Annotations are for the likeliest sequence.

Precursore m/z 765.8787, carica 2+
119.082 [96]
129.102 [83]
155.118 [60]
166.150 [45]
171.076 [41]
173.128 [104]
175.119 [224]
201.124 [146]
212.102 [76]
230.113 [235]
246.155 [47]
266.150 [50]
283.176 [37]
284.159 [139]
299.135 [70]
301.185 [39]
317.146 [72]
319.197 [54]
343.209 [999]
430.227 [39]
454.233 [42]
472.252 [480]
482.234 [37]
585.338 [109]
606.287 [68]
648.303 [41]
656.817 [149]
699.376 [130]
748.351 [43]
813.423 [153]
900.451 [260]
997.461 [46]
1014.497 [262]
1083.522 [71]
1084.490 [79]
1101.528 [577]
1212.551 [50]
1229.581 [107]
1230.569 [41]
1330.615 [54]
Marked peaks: y(1) +R (175.12) | y(2) +A (246.16) | y(3) +P (343.21) | y(4) +E (472.25) | y(5) +I (585.34) | y(6) +N (699.38) | y(7) +N (813.42) | y(8) +S (900.45) | y(9) +N (1014.50) | y(10) +S (1101.53) | y(11) +Q (1229.58) | y(12) +T (1330.62) | b(2) +LS (201.12) | b(4) +TQ (430.23) | y(4)-H2O (454.23) | y(9)-NH3 (997.46) | y(10)-H2O (1083.52) | y(10)-NH3 (1084.49) | y(11)-NH3 (1212.55) | y(11)-H2O++ (606.29) | y(12)-H2O++ (656.82) | b(3)-H2O (284.16) | a(2) (173.13) | internal-TQ-H2O (212.10) | internal-TQ (230.11) | internal-STQ-H2O (299.14) | internal-STQ (317.15)
Candidates:
1. LSTQSNSNNIEPAR, 0.99
Modified residues: none
Calculated mass: 1529.7434 Da
Explained intensity: 88%
From protein: E3 ubiquitin-protein ligase TRIP12 (TRIP12, Q14669)
Organism: Homo sapiens
Neutral mass: 1529.743 Da
Stretches of unproven order: L1-S2

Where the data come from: Source species: Homo sapiens. Digestion enzyme: trypsin. Acquired on Q Exactive HF-X with HCD.